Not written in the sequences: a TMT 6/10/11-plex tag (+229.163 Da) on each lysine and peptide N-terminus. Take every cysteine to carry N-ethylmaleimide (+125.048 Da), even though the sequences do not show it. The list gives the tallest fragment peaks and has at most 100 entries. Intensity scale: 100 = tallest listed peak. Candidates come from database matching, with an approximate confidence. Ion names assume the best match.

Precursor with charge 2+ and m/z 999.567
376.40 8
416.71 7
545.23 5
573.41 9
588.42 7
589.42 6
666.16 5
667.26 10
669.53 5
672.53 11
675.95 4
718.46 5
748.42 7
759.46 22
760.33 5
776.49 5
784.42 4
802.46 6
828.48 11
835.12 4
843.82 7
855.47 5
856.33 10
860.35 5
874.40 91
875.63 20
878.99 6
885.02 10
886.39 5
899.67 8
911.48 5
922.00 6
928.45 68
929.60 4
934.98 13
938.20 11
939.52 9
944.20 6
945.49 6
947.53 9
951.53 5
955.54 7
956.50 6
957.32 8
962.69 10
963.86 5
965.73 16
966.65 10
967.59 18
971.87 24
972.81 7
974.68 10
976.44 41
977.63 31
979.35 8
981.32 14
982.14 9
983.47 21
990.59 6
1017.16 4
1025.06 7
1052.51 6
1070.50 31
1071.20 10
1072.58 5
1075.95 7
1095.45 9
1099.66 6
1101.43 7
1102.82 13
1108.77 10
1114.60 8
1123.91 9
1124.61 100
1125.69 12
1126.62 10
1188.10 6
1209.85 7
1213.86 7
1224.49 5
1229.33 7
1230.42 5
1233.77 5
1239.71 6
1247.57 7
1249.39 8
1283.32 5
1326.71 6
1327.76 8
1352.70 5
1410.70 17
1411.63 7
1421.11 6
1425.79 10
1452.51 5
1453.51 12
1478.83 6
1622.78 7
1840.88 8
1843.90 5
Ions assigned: y3 (588.42), y7 (928.45), y9 (1124.61), y10 (1239.71), y11 (1326.71), y12 (1425.79), b3 (573.41), b4 (672.53), b5 (759.46), b6 (874.40), b8 (1070.50), b12 (1410.70), b14 (1622.78), y7-NH3 (911.48), b6-H2O (856.33), b8-H2O (1052.51), a3 (545.23), p-H2O 2+ (990.59), y7 13C (929.60), y9 13C (1125.69), b12 13C (1411.63)
Plausible peptides:
#1 S[+27.9949]VEVSDPVPAGDLVK (prob. 85%)
Mods: formylation on S1; Chemical formula: C83[13C]8H150N18[15N]2O29; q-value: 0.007; Source protein: Protein-glutamine gamma-glutamyltransferase 2 (Tgm2, P21981)

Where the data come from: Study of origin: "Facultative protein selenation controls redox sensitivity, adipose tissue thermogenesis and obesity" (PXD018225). Organism: Mus musculus. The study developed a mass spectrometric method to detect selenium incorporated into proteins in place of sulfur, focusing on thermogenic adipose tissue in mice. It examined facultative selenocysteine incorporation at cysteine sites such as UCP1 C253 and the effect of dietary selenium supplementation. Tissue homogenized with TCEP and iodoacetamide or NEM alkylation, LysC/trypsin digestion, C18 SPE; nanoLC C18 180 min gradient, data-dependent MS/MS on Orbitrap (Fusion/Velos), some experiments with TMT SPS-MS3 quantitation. The sample was digested using trypsin. Fragmentation by CID; spectra measured on LTQ Orbitrap Velos. Expect fragment mass errors of up to 0.5 m/z.